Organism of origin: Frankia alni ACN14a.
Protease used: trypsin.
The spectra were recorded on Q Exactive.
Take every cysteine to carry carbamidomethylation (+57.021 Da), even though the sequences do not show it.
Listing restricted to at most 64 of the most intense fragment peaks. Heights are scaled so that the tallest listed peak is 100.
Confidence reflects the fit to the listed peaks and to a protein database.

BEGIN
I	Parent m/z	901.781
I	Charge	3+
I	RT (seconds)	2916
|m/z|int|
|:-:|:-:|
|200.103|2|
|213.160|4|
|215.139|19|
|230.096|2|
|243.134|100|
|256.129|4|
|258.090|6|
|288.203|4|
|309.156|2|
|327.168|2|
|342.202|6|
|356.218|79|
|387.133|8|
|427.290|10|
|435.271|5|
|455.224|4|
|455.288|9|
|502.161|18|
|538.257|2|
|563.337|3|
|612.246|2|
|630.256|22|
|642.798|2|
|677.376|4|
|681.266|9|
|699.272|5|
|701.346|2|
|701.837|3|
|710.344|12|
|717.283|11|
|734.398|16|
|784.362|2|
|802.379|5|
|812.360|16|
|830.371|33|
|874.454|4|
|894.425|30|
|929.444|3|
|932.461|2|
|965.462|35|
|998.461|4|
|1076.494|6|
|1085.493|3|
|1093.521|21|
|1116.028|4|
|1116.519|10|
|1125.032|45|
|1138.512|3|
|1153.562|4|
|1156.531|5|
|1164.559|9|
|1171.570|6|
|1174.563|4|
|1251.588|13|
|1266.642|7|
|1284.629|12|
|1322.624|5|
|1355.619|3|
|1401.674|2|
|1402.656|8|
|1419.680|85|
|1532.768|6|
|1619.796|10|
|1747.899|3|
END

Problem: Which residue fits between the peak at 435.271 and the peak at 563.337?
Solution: Measured gap 128.066 versus residue mass 128.059: a match to glutamine (Q).

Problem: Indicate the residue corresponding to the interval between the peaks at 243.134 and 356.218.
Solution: The match is leucine or isoleucine (L/I): gap 113.084, residue mass 113.084.

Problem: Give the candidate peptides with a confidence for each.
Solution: IELVPCEDKSIPASAQACGNQFLR
ID confidence: 0.99

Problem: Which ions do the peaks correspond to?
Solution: internal AQ (200.103); internal LV (213.160); a2 (215.139); internal PC-CO (230.096); b2 (243.134); internal PAS (256.129); internal PC (258.090); y2 (288.203); internal PASA (327.168); internal ELV (342.202); b3 (356.218); internal PCE (387.133); a4 (427.290); y3 (435.271); internal PASAQ (455.224); b4 (455.288); internal PCED (502.161); y4 (563.337); internal PCEDK (630.256); y5 (677.376); y13-H2O^2 (701.346); y13-NH3^2 (701.837); y13^2 (710.344); internal PCEDKS (717.283); y6 (734.398); y16^2 (874.454); y7 (894.425); y8 (965.462); y19^2 (1076.494); y9 (1093.521); y20-H2O^2 (1116.028); y20-NH3^2 (1116.519); y20^2 (1125.032); b10-H2O (1153.562); y10 (1164.559); b10 (1171.570); y21^2 (1174.563); y11 (1251.588); b11-H2O (1266.642); y12 (1322.624); y13-H2O (1401.674); y13-NH3 (1402.656); y13 (1419.680); y14 (1532.768); y15 (1619.796); y16 (1747.899)